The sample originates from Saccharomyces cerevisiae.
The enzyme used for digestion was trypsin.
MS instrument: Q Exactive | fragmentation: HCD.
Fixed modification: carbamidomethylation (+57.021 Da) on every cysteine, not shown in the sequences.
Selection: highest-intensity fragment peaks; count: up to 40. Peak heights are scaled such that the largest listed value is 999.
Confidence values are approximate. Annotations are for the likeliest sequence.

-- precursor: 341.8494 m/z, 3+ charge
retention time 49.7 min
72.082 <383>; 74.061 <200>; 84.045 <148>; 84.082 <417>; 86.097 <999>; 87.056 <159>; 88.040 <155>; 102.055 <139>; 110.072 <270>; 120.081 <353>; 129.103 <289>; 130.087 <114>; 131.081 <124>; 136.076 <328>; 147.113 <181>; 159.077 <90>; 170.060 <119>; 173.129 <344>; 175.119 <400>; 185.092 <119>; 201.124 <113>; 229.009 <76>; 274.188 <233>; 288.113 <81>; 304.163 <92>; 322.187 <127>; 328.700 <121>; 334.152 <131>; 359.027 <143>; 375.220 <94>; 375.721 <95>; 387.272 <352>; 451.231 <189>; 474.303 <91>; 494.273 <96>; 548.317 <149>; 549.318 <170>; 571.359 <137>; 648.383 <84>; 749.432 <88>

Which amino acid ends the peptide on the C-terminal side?
R, arginine.

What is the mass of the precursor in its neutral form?
The neutral mass is 1022.526 Da, from (m/z − 1.00728) × 3.

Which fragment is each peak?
{"y1 +R": 175.12, "y2 +V": 274.19, "y3 +L": 387.27, "y4 +S": 474.30, "y5 +P": 571.36, "a1": 87.06, "immonium V": 72.08, "immonium L/I": 86.10, "immonium H": 110.07}

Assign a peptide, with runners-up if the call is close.
NSHNPSLVR, 99%

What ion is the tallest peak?
m/z 86.097 represents immonium L/I, namely the immonium ion of leucine or isoleucine.

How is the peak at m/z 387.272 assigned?
m/z: 387.272 | Ion: y3 | Description: the last 3 residues (LVR), charge 1+

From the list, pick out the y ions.
y1, y2, y3, y4 and y5.